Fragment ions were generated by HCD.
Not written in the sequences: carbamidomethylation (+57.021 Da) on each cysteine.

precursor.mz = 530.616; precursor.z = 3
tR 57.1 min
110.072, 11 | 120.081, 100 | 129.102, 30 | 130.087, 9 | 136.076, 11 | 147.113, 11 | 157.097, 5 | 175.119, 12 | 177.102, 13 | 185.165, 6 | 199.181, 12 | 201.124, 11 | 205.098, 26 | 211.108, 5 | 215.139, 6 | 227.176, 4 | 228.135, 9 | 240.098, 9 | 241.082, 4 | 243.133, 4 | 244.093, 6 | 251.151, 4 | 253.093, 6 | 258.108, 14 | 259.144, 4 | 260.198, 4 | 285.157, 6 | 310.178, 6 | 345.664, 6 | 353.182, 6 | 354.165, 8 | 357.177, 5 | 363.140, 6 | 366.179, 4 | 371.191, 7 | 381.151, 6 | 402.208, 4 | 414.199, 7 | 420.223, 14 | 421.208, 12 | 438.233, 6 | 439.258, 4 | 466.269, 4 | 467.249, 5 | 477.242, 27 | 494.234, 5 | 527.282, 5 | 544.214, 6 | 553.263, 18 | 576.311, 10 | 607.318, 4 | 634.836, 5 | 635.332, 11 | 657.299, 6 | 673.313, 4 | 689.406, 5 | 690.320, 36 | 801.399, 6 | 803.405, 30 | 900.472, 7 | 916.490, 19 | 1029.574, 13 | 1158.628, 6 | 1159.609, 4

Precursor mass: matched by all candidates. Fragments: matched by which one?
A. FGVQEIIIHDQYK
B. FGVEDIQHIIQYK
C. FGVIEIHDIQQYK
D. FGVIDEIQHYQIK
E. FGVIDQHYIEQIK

Answer: A
Matched b and y ion counts: 11 for A, 4 for B, 4 for C, 3 for D and 3 for E.

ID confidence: 0.99
Marked peaks: 147.113 = y1, 310.178 = y2, 438.233 = y3, 553.263 = y4, 690.320 = y5, 345.664 = y5^2, 803.405 = y6, 402.208 = y6^2, 916.490 = y7, 1029.574 = y8, 205.098 = b2, 129.102 = y1-18, 130.087 = y1-17, 420.223 = y3-18, 421.208 = y3-17, 211.108 = y3-17^2, 634.836 = y10-18^2, 635.332 = y10-17^2, 177.102 = a2, 157.097 = int. GV, 199.181 = int. II-28, 215.139 = int. EI-28, 227.176 = int. II, 228.135 = int. VQ, 240.098 = int. QE-18, 243.133 = int. EI, 244.093 = int. DQ, 251.151 = int. IH, 253.093 = int. HD, 258.108 = int. QE, 285.157 = int. GVQ, 353.182 = int. QEI-18, 357.177 = int. VQE, 366.179 = int. IHD, 371.191 = int. QEI, 381.151 = int. HDQ, 414.199 = int. GVQE, 494.234 = int. IHDQ, 544.214 = int. HDQY, 110.072 = immonium H, 120.081 = immonium F, 136.076 = immonium Y